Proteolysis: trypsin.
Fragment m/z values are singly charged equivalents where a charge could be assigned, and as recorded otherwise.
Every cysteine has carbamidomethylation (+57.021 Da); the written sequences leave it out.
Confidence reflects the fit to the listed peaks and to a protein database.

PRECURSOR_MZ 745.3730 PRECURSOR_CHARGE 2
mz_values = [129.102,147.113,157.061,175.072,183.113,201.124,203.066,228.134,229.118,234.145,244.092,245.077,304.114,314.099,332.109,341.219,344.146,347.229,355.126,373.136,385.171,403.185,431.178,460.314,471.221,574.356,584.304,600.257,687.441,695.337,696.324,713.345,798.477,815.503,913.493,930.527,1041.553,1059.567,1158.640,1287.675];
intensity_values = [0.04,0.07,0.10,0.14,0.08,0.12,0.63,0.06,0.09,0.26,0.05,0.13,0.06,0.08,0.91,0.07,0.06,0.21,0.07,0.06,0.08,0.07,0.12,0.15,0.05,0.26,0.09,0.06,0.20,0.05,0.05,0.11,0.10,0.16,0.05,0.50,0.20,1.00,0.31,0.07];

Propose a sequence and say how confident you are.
{"SDEVEDQLNLLSK": "99%"}

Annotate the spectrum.
129.102 [y1-H2O] | 147.113 [y1] | 175.072 [a2] | 183.113 [LS-H2O internal] | 201.124 [LS internal] | 203.066 [b2] | 228.134 [LN internal] | 229.118 [EV internal] | 234.145 [y2] | 244.092 [DQ internal] | 245.077 [DE internal] | 304.114 [a3] | 314.099 [b3-H2O] | 332.109 [b3] | 341.219 [LNL internal] | 344.146 [DEV internal] | 347.229 [y3] | 355.126 [EDQ-H2O internal] | 373.136 [EDQ internal] | 403.185 [a4] | 431.178 [b4] | 460.314 [y4] | 471.221 [DQLN internal] | 574.356 [y5] | 687.441 [y6] | 798.477 [y7-NH3] | 815.503 [y7] | 913.493 [y8-NH3] | 930.527 [y8] | 1041.553 [y9-H2O] | 1059.567 [y9] | 1158.640 [y10] | 1287.675 [y11]

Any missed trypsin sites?
It has none.

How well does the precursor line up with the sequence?
The theoretical m/z is 745.3727, which gives an error of +0.5 ppm.